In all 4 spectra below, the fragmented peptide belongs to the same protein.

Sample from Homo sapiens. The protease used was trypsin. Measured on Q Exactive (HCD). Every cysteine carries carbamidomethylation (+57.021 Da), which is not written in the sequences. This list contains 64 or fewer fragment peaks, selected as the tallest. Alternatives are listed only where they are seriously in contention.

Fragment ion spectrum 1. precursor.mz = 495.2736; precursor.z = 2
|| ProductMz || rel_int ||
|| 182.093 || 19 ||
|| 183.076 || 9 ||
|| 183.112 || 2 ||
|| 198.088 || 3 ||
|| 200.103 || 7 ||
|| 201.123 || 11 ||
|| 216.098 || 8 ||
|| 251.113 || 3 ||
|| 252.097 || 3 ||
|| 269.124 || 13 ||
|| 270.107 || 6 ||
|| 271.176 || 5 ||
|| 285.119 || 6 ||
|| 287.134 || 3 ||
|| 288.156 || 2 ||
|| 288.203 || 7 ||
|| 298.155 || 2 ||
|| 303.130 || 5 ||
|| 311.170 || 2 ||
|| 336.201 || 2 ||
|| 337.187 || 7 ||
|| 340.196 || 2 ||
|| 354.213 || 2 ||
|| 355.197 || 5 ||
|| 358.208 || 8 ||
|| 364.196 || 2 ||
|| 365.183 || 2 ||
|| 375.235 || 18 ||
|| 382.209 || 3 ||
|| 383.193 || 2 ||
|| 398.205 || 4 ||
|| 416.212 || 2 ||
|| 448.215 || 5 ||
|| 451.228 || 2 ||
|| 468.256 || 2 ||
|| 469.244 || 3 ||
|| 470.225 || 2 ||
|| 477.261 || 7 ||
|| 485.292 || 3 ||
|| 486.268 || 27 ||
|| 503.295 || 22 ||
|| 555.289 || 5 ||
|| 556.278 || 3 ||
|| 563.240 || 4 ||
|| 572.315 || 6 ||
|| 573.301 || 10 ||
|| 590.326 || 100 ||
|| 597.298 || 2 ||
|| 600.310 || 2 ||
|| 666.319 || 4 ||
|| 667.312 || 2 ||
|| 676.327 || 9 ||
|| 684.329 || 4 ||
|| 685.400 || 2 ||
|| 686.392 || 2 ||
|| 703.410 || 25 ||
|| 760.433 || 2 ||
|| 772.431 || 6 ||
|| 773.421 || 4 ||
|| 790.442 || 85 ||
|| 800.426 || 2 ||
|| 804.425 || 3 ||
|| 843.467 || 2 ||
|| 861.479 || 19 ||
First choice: QASLSQSIR - 0.99
Matched peaks: b2-H2O = 182.093, b2-NH3 = 183.076, int. SL-H2O = 183.112, int. SQ-H2O = 198.088, b2 = 200.103, int. SL = 201.123, int. SQ = 216.098, b3-H2O = 269.124, b3-NH3 = 270.107, y2-NH3 = 271.176, int. SQS-H2O = 285.119, b3 = 287.134, int. SLS = 288.156, y2 = 288.203, int. SQS = 303.130, y3-NH3 = 358.208, y3 = 375.235, b4-H2O = 382.209, b4-NH3 = 383.193, int. SLSQ = 416.212, b5-H2O = 469.244, b5-NH3 = 470.225, precursor-H2O^2+ = 486.268, y4 = 503.295, y5-H2O = 572.315, y5-NH3 = 573.301, y5 = 590.326, b6-H2O = 597.298, b7-H2O = 684.329, y6-H2O = 685.400, y6 = 703.410, y7-H2O = 772.431, y7-NH3 = 773.421, y7 = 790.442, y8-H2O = 843.467, y8 = 861.479
Probable co-eluting peptide: WKIDGSER, charge 2, m/z 495.76; its peaks: y4 = 448.215, y5 = 563.240, b5 = 600.310, y6 = 676.327, y7 = 804.425

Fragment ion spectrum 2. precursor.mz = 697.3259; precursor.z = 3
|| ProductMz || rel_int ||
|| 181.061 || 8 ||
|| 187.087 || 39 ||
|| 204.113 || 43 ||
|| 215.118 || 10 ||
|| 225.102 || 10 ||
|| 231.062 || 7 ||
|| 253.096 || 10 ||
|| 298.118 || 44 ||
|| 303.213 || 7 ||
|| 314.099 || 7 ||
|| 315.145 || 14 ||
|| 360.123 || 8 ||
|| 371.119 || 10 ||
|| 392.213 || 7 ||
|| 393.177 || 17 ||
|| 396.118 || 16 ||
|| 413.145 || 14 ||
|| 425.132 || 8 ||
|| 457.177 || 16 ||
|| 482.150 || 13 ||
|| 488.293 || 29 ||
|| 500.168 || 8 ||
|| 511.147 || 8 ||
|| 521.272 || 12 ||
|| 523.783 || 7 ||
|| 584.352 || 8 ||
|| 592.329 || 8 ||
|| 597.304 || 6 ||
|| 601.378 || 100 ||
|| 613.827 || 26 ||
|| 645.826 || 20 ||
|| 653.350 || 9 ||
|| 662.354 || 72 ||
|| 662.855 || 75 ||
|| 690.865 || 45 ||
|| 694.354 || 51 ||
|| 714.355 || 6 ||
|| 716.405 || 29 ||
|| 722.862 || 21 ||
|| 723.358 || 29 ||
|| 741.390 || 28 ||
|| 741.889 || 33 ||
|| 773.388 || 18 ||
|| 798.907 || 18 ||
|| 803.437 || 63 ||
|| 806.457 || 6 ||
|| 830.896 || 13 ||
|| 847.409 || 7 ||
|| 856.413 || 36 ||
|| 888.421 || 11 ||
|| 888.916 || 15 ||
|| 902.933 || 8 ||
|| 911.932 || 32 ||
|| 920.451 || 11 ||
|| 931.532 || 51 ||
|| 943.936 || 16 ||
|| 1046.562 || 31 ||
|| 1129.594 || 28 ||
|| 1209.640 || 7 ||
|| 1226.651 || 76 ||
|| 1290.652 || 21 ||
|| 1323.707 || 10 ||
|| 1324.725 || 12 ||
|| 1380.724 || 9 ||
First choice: WQDDTGPPM[+15.9949]DKSDLGQKR - 0.99
Matched peaks: int. DD = 231.062, b2-NH3 = 298.118, y2 = 303.213, b2 = 315.145, int. PM[+15.9949]D = 360.123, b3-NH3 = 413.145, int. PPM[+15.9949]D = 457.177, y4 = 488.293, y9^2+ = 523.783, y5-NH3 = 584.352, y10^2+ = 597.304, y5 = 601.378, y11-CH4SO^2+ = 613.827, y11^2+ = 645.826, y12-CH4SO^2+ = 662.354, y12-CH4SO^2+ isotope = 662.855, y13-CH4SO^2+ = 690.865, y12^2+ = 694.354, y13-NH3^2+ = 714.355, y6 = 716.405, y13^2+ = 722.862, y13^2+ isotope = 723.358, y14-CH4SO^2+ = 741.390, y14-CH4SO^2+ isotope = 741.889, y14^2+ = 773.388, y15-CH4SO^2+ = 798.907, y7 = 803.437, y15^2+ = 830.896, y16-CH4SO^2+ = 856.413, y16^2+ = 888.421, y16^2+ isotope = 888.916, y8 = 931.532, y17-NH3^2+ = 943.936, y9 = 1046.562, y10-CH4SO = 1129.594, y11-CH4SO = 1226.651, y11 = 1290.652, y12-CH4SO = 1323.707, y13-CH4SO = 1380.724

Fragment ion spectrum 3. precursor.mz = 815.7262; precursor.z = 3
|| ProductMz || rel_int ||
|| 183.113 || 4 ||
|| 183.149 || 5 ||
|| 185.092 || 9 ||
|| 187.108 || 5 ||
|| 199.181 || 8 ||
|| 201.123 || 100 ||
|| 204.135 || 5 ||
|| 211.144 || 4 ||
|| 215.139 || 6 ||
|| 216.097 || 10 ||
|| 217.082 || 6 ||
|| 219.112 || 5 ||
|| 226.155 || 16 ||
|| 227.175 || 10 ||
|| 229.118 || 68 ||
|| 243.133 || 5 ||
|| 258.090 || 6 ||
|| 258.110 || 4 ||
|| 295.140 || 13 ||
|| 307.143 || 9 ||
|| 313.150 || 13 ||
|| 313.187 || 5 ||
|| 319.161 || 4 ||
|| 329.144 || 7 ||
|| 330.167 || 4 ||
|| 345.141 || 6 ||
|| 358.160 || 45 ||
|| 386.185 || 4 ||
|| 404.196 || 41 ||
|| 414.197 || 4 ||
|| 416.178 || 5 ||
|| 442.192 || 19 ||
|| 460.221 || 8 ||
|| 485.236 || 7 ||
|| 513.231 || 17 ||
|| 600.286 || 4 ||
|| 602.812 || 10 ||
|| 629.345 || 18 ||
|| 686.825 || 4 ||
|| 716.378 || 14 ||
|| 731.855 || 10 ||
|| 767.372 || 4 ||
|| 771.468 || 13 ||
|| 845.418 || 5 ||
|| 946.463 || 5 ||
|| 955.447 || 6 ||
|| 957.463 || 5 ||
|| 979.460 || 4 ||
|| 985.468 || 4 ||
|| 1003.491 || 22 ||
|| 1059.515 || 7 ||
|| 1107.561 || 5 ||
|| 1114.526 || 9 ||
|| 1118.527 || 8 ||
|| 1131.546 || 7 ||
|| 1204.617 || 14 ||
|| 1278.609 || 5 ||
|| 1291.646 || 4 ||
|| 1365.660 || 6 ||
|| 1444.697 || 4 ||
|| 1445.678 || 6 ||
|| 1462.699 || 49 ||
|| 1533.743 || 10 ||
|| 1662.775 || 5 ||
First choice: DLELPSQEAPSFQGTESPKPCK - 0.99
Matched peaks: int. LP-CO = 183.149, int. PS = 185.092, a2 = 201.123, int. LP = 211.144, int. LE-CO = 215.139, int. SQ = 216.097, int. ES = 217.082, int. PK = 226.155, b2 = 229.118, int. LE = 243.133, int. PC = 258.090, int. QE = 258.110, int. PSQ-H2O = 295.140, y2 = 307.143, int. PSQ = 313.150, int. SPK = 313.187, int. QEA = 329.144, a3 = 330.167, int. SQE = 345.141, b3 = 358.160, y3-H2O = 386.185, y3 = 404.196, int. SQEA = 416.178, int. PSQE = 442.192, int. PSFQ = 460.221, int. PSQEA = 513.231, y5 = 629.345, y6 = 716.378, y13^2+ = 731.855, y14^2+ = 767.372, y7 = 845.418, y8 = 946.463, y18-NH3^2+ = 979.460, y9-H2O = 985.468, y9 = 1003.491, y10-NH3 = 1114.526, y10 = 1131.546, y11 = 1278.609, y13-H2O = 1444.697, y13-NH3 = 1445.678, y13 = 1462.699, y14 = 1533.743, y15 = 1662.775

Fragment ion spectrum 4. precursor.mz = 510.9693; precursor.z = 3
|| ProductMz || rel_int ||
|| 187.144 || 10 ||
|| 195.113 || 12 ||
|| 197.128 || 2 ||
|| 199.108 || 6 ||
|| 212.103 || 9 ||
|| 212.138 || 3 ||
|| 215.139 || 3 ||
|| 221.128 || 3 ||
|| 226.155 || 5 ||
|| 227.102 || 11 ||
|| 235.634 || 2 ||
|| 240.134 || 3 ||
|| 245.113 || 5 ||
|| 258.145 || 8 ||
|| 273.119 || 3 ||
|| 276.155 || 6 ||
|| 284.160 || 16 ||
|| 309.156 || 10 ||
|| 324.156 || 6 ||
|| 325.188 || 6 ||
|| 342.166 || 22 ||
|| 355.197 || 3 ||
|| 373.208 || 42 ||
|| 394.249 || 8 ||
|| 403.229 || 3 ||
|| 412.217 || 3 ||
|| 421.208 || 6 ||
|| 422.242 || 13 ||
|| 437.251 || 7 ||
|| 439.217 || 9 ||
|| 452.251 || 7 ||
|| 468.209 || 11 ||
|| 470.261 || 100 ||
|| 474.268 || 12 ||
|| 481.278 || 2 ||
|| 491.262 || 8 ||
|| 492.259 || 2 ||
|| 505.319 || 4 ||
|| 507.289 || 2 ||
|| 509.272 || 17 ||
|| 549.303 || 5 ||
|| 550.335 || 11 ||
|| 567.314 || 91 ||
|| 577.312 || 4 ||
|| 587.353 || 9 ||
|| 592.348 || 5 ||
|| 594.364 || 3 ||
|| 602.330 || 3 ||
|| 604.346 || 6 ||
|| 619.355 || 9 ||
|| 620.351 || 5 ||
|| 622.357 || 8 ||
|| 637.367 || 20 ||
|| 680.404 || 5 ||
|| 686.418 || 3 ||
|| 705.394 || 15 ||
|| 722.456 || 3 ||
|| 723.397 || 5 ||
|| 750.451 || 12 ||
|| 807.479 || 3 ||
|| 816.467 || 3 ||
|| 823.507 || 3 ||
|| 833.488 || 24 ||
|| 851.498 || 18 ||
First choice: KPPNLSITIPPPEK - 0.99
Matched peaks: int. IT-CO = 187.144, int. PP = 195.113, int. IT-H2O = 197.128, int. PE-CO = 199.108, int. PN = 212.103, int. IT = 215.139, b2 = 226.155, int. PE = 227.102, y4^2+ = 235.634, y2-H2O = 258.145, y2 = 276.155, y5^2+ = 284.160, int. PPN = 309.156, int. PPE = 324.156, int. PNL = 325.188, y3-H2O = 355.197, y3 = 373.208, int. PNLS = 412.217, int. PPPE = 421.208, int. PPNL = 422.242, b4 = 437.251, y4-H2O = 452.251, y4 = 470.261, int. PPNLS = 509.272, y5-H2O = 549.303, b5 = 550.335, y5 = 567.314, b6-H2O = 619.355, int. PPNLSI = 622.357, b6 = 637.367, y6 = 680.404, a7 = 722.456, b7 = 750.451, a8 = 823.507, b8-H2O = 833.488, b8 = 851.498

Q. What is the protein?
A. Inactive rhomboid protein 2 (RHBDF2, Q6PJF5).

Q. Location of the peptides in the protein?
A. KPPNLSITIPPPEK (23-36), QASLSQSIR (111-119), DLELPSQEAPSFQGTESPKPCK (161-182), WQDDTGPPMDKSDLGQKR (526-543).

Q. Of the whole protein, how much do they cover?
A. Sequence coverage is 7% (63 of 856 residues).